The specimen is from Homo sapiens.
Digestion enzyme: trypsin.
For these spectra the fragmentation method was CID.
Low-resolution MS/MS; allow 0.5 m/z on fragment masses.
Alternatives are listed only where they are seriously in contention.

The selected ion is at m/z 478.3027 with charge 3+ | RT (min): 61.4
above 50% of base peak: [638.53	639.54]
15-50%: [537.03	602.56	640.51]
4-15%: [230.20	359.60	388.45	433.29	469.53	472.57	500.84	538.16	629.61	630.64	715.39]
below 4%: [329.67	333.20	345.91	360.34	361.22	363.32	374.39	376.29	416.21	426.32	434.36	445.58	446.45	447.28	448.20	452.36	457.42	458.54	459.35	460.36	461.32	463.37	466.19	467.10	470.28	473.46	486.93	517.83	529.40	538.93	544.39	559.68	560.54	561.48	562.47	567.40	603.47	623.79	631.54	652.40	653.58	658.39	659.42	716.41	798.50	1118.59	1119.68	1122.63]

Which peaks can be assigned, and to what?
m/z 376.29: y1+ +K[+229.1629]
m/z 433.29: y2+ +G
m/z 561.48: y3+ +Q
m/z 658.39: y4+ +P
m/z 715.39: y5+ +G
m/z 537.03: y6++ +K[+229.1629]
m/z 361.22: b1+ +[+229.1629]-M
m/z 359.60: b2++ +K[+229.1629]
m/z 388.45: b3++ +G
m/z 500.84: b5++ +PQ
m/z 529.40: b6++ +G
m/z 333.20: a1+
m/z 472.57: p-H2O+++
m/z 434.36: y2+ M+1
m/z 659.42: y4+ M+1
m/z 716.41: y5+ M+1

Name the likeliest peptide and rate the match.
- [+229.1629]-MK[+229.1629]GPQGK[+229.1629], 99%

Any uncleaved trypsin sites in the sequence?
The number of missed sites is 1: after K2.

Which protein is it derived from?
Uncharacterized protein KIAA0930 (KIAA0930, Q6ICG6), residues 245 to 251.